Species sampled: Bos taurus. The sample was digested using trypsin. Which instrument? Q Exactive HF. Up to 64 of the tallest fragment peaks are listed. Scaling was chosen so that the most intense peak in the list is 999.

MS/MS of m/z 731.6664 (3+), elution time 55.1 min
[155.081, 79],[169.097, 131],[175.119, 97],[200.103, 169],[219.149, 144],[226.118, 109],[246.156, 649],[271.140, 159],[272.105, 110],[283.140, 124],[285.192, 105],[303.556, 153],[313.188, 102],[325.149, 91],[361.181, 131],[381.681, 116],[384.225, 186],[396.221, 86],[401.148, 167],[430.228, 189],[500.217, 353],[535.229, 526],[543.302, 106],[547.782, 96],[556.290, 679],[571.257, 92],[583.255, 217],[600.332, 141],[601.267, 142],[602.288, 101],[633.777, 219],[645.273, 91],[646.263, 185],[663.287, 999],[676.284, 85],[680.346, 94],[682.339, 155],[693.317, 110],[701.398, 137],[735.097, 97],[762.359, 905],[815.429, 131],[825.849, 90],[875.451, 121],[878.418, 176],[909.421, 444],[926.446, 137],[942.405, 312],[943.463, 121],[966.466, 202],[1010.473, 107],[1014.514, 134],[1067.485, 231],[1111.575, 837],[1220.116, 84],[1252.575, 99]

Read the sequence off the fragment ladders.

The uncharged mass of the precursor at m/z 731.6664 (3+) is 2191.977 Da.

In the y series, reading runs from the C-terminus and begins at water plus a proton (19.018):
y1 175.119: +156.101 = R
y2 246.156: +71.037 = A
y3 361.181: +115.025 = D
y4 535.229: +174.048 = C(+71.04)
y5 663.287: +128.058 = Q
y6 762.359: +99.072 = V
y7 909.421: +147.062 = F
y8 1010.473: +101.052 = T
y9 1067.485: +57.012 = G
How far from the last y ion to MH+? 1125.50 = a gap of unknown composition

The b-ion series, read from the N-terminus, with a start of 1.007 (one proton):
b2 155.081: +154.074 = a mass that would fit G + P
b3 283.140: +128.059 = Q
b4 396.221: +113.081 = L/I
b5 543.302: +147.081 = F
b6 680.346: +137.044 = H
b8 942.405: +262.059 = a mass that would fit D + M(+15.99)

The complement of y 1067.485 lies 184.10 from b 942.405: a mass that would fit A + L/I, or P + S

What the steps support is <154.074>QLFH<262.059><184.10>GTFVQC(pam)DAR; they leave the rest open. Read L as L or I.

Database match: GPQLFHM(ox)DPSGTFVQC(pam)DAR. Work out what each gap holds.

- GP: calculated 154.074, observed 154.074
- M(ox)D: calculated 262.062, observed 262.059
- PS: calculated 184.085, observed 184.10
Its calculated mass is 2191.978 Da, and the precursor gives 2191.977.

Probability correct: 99%
Labelled peaks: 155.081 -> b2, 175.119 -> y1, 226.118 -> PQ internal, 246.156 -> y2, 283.140 -> b3, 361.181 -> y3, 381.681 -> y6++, 396.221 -> b4, 535.229 -> y4, 543.302 -> b5, 583.255 -> b11-H2O++, 633.777 -> b12-H2O++, 645.273 -> y5-H2O, 646.263 -> y5-NH3, 663.287 -> y5, 680.346 -> b6, 762.359 -> y6, 825.849 -> y14++, 878.418 -> b8-CH4SO, 909.421 -> y7, 942.405 -> b8, 1010.473 -> y8, 1067.485 -> y9